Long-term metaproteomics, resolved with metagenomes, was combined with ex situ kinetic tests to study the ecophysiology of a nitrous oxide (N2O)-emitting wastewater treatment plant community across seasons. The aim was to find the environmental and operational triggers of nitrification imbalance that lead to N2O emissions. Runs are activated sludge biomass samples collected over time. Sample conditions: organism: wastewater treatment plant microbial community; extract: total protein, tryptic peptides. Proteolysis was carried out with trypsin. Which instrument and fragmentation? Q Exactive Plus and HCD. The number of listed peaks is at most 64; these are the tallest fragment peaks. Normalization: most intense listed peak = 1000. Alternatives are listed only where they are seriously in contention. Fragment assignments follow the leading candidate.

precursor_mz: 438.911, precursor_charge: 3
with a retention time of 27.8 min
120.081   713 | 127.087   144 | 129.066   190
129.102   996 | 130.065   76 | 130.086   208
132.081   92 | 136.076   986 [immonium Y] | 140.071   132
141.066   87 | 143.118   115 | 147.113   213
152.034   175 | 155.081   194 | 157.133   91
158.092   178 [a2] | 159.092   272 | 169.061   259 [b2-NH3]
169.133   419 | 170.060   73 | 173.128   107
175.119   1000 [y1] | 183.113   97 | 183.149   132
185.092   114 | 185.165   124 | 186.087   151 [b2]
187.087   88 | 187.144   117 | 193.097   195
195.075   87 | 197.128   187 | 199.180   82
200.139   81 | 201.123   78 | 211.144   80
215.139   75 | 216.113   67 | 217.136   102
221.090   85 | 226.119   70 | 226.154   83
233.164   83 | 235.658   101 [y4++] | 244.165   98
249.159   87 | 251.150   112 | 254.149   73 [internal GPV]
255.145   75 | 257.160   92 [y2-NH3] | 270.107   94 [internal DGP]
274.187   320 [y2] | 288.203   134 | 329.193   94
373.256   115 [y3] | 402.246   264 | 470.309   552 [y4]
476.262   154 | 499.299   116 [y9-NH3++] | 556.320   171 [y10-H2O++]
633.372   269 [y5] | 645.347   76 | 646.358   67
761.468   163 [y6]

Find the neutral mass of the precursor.
The calculation (m/z − 1.00728) × 3 returns 1313.711 Da.

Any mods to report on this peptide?
No modifications to list.

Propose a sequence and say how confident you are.
GQDGPVKYPVVR, 0.99

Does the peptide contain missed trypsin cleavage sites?
1 missed, following K7.

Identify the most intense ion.
The signal at m/z 175.119 corresponds to y1, namely the last residue (R), charge 1+.